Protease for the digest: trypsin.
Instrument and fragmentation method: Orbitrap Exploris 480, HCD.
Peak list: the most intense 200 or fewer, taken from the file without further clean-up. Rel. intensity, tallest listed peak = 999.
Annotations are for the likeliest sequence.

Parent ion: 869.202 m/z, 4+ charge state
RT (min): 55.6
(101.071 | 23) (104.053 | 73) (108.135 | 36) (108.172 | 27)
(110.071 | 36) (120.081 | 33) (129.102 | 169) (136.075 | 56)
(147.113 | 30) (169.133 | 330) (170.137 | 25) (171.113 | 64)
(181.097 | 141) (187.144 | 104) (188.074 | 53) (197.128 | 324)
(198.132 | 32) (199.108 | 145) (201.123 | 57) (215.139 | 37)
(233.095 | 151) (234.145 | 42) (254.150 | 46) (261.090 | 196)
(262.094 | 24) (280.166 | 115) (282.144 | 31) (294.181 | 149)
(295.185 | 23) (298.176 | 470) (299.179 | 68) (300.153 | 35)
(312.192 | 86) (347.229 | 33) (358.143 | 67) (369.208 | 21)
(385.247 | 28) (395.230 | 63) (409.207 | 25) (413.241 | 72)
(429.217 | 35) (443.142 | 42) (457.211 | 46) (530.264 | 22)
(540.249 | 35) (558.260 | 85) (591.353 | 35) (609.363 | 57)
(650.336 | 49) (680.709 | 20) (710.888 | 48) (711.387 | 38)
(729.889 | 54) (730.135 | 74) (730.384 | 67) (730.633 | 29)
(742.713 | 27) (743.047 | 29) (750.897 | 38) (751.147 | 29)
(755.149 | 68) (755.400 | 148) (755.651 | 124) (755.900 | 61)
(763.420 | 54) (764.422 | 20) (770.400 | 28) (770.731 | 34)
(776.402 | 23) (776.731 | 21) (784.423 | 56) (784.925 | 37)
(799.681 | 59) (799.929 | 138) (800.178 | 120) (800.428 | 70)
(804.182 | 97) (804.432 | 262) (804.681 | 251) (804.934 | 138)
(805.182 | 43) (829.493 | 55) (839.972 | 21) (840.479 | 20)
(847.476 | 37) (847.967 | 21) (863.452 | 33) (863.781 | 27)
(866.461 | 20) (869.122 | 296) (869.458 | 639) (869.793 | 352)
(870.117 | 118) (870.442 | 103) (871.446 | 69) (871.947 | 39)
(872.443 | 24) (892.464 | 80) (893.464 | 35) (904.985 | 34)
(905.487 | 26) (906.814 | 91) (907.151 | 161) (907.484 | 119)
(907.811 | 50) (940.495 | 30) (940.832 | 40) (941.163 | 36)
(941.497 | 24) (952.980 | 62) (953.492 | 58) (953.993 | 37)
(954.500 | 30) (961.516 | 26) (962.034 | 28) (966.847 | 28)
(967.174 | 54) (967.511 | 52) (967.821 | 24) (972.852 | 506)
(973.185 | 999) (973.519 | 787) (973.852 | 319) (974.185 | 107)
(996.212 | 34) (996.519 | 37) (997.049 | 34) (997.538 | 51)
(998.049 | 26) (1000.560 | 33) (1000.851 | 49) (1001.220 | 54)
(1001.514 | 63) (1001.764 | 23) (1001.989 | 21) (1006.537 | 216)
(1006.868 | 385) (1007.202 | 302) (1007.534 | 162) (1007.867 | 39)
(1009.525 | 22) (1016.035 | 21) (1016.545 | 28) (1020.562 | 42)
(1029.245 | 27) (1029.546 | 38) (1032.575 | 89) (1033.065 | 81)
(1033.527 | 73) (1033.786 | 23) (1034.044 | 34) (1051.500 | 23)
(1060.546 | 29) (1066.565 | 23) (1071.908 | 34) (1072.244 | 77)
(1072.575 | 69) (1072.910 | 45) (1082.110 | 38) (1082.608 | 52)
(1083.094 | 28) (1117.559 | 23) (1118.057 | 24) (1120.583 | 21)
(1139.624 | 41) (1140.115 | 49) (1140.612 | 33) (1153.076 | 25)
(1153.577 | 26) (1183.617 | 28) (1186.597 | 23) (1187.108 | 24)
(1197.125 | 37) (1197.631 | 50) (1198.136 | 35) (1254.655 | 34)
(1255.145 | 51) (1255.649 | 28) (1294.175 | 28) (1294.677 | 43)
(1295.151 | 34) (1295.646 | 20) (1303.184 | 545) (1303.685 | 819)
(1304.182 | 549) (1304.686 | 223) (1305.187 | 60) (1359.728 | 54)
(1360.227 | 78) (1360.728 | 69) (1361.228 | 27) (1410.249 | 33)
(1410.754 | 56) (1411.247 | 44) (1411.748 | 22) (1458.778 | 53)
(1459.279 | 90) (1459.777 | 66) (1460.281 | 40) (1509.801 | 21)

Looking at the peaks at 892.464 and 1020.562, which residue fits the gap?
Measured gap 128.098 versus residue mass 128.095: a match to lysine (K).

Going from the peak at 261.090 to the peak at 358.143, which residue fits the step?
The gap is 97.053, which matches proline (P), residue mass 97.053.

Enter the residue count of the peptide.
Number of residues: 32.

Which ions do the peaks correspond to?
147.113 -> y1+ +K, 234.145 -> y2+ +S, 347.229 -> y3+ +L, 650.336 -> y6+ +SSE, 763.420 -> y7+ +L, 892.464 -> y8+ +E, 1020.562 -> y9+ +K, 1183.617 -> y10+ +Y, 847.476 -> y15++, 904.985 -> y16++ +D, 961.516 -> y17++ +I, 997.049 -> y18++ +A, 1032.575 -> y19++ +A, 1082.110 -> y20++ +V, 1139.624 -> y21++ +D, 1197.125 -> y22++ +D, 1254.655 -> y23++ +D, 1303.184 -> y24++ +P, 1359.728 -> y25++ +L, 906.814 -> y25+++, 1410.249 -> y26++ +T, 940.495 -> y26+++, 1458.778 -> y27++ +P, 972.852 -> y27+++, 1006.537 -> y28+++ +T, 1071.908 -> y30+++ +PV, 804.182 -> y30++++, 261.090 -> b2+ +ME, 358.143 -> b3+ +P, 457.211 -> b4+ +V, 558.260 -> b5+ +T, 129.102 -> y1-H2O+, 1294.175 -> y24-H2O++, 540.249 -> b5-H2O+, 233.095 -> a2+, 429.217 -> a4+, 530.264 -> a5+, 280.166 -> PVT-H2O internal, 294.181 -> PTL-H2O internal, 298.176 -> PVT internal, 312.192 -> PTL internal, 395.230 -> PVTP internal, 413.241 -> TPTL internal, 443.142 -> PDDD internal, 609.363 -> PVTPTL internal, 104.053 -> immonium M, 136.075 -> immonium Y, 262.094 -> b2+ iso1, 295.185 -> PTL-H2O internal iso1, 299.179 -> PVT internal iso1, 764.422 -> y7+ iso1, 804.432 -> y30++++ iso1, 804.681 -> y30++++ iso2, 804.934 -> y30++++ iso3, 893.464 -> y8+ iso1, 905.487 -> y16++ iso1, 907.151 -> y25+++ iso1, 907.484 -> y25+++ iso2, 907.811 -> y25+++ iso3, 940.832 -> y26+++ iso1, 941.163 -> y26+++ iso2, 941.497 -> y26+++ iso3, 973.185 -> y27+++ iso1, 973.519 -> y27+++ iso2, 973.852 -> y27+++ iso3, 1006.868 -> y28+++ iso1, 1007.202 -> y28+++ iso2, 1007.534 -> y28+++ iso3, 1072.244 -> y30+++ iso1, 1072.575 -> y30+++ iso2, 1072.910 -> y30+++ iso3, 1082.608 -> y20++ iso1, 1197.631 -> y22++ iso1, 1198.136 -> y22++ iso2, 1294.677 -> y24-H2O++ iso1, 1303.685 -> y24++ iso1, 1304.182 -> y24++ iso2, 1304.686 -> y24++ iso3, 1360.227 -> y25++ iso1, 1360.728 -> y25++ iso2, 1361.228 -> y25++ iso3, 1410.754 -> y26++ iso1, 1411.247 -> y26++ iso2, 1411.748 -> y26++ iso3, 1459.279 -> y27++ iso1, 1459.777 -> y27++ iso2, 1460.281 -> y27++ iso3

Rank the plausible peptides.
1. MEPVTPTLPDDDVAAIDRLGAIYKELSSELSK (0.99)